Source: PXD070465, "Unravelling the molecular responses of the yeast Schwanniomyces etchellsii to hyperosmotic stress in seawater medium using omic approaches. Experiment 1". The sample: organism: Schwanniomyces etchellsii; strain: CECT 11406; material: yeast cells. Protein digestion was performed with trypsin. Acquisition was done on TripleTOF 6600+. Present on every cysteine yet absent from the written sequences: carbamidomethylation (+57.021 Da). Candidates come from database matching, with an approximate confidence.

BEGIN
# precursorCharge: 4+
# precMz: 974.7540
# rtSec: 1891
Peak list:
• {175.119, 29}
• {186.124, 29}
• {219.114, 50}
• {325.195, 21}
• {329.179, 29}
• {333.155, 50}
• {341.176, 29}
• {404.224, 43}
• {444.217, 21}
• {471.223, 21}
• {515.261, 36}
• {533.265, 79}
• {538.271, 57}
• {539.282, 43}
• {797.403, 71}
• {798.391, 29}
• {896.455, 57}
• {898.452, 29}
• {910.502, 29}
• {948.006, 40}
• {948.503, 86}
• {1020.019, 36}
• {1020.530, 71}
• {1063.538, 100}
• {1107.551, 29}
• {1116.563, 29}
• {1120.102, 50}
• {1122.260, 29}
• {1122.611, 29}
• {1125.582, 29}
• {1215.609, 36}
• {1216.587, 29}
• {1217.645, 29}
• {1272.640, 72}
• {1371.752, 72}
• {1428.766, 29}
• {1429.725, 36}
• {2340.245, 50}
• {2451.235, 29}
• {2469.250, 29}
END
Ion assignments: y1 = 175.119 | y4 = 538.271 | y6 = 797.403 | y7 = 910.502 | y10 = 1272.640 | y16++ = 948.006 | y18++ = 1020.019 | y19++ = 1063.538 | y20++ = 1120.102 | y21 = 2340.245 | b2 = 219.114 | b3 = 333.155 | b5 = 533.265 | b10 = 1116.563 | b11 = 1215.609 | y22-NH3 = 2451.235 | b5-H2O = 515.261 | int VQT = 329.179 | y16++ isotope = 948.503
Rank 1: AFNVTPDKWGVNVQTLSGSPANLQVYQALMKPHER
Estimated probability: 0.90
Competing matches: none
Precursor mass error: +0.8 ppm | Matched intensity: 57% | Backbone bonds with an ion: 15 of 34 | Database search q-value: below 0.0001 | Precursor neutral mass: 3894.987 Da